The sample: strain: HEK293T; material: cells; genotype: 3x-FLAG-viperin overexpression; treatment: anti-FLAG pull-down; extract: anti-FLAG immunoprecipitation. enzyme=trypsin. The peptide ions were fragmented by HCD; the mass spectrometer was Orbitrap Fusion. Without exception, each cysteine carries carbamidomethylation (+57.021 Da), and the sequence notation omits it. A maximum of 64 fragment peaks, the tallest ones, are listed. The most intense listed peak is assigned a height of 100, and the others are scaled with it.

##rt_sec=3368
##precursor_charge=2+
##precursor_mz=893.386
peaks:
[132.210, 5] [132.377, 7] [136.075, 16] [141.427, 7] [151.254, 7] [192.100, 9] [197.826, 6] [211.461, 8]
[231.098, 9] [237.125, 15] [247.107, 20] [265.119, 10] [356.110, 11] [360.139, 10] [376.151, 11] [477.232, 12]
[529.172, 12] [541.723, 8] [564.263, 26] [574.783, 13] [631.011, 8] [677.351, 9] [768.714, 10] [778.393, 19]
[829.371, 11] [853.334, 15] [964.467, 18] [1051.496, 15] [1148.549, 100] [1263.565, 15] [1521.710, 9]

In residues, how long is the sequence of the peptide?
A total of 16 residues.

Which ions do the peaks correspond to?
477.23 y4+ | 564.26 y5+ +S | 677.35 y6+ +L | 778.39 y7+ +T | 964.47 y9+ +GE | 1051.50 y10+ +S | 1148.55 y11+ +P | 574.78 y11++ | 1263.57 y12+ +D | 265.12 b2+ +YT | 247.11 b2-H2O+ | 376.15 b3-H2O+ | 237.13 a2+ | 231.10 internal TE | 360.14 internal TEE | 136.08 immonium Y

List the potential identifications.
- YTEEDPSGETLSSENK - 99%

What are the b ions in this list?
b2.

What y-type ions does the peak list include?
y4, y5, y6, y7, y9, y10, y11 and y12.

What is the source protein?
DNA excision repair protein ERCC-6-like (ERCC6L, Q2NKX8), residues 1141 to 1156.